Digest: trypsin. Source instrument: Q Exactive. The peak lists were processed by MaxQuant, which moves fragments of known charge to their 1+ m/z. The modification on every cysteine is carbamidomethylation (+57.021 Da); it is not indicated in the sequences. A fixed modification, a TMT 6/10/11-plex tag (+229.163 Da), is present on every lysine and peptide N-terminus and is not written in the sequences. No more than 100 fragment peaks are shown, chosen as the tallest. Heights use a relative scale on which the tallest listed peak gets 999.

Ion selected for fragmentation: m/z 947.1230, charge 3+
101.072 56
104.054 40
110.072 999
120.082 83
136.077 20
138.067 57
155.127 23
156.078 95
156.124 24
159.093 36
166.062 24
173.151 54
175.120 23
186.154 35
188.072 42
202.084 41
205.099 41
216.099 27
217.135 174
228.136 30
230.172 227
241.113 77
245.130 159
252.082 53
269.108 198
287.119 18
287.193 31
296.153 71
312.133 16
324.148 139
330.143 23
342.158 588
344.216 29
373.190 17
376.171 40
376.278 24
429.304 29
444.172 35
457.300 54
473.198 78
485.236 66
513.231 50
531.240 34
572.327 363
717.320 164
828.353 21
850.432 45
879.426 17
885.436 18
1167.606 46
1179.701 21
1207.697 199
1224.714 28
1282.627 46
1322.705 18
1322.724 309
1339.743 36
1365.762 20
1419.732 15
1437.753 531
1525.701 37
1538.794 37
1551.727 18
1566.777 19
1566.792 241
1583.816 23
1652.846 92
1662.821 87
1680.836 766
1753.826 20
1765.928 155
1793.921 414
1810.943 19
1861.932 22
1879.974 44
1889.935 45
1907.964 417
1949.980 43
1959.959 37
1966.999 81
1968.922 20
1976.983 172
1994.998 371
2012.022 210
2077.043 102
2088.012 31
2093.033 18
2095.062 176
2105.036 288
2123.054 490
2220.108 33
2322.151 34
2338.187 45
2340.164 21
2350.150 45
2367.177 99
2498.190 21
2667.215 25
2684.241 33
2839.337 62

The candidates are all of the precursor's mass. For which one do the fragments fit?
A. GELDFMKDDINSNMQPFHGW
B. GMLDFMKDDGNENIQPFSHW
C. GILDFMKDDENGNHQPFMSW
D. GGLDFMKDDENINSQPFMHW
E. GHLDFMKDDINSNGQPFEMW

Result: D, GGLDFMKDDENINSQPFMHW.

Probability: 0.99
Peaks accounted for:
imm. H: 110.072
b11: 1680.836
y2: 342.158
b9: 1437.753
b15: 2123.054
b13: 1907.964
b12: 1793.921
b14: 1994.998
b4: 572.327
b8: 1322.724
b15-H2O: 2105.036
b10: 1566.792
cleaved tag: 230.172
b7: 1207.697
int(MH): 269.108
a15: 2095.062
int(PF-CO): 217.135
b14-H2O: 1976.983
y5: 717.320
int(PF): 245.130
a12: 1765.928
y2-H2O: 324.148
b17: 2367.177
a11: 1652.846
b11-H2O: 1662.821
imm. F: 120.082
a14: 1966.999
y3: 473.198
int(MH-CO): 241.113
imm. Q: 101.072
b3: 457.300
int(PFMH): 513.231
b6: 850.432
b17-NH3: 2350.150
a13: 1879.974
y1: 205.099
int(NS): 202.084
imm. M: 104.054
int(PFM): 376.171
a10: 1538.794
imm. W: 159.093
b16: 2220.108
b1: 287.193
int(NI): 228.136
b2: 344.216
a3: 429.304
int(SQ): 216.099
int(NSQ): 330.143
y6-NH3: 828.353
a7: 1179.701
int(QPF): 373.190
int(NSQ-H2O): 312.133
b9-H2O: 1419.732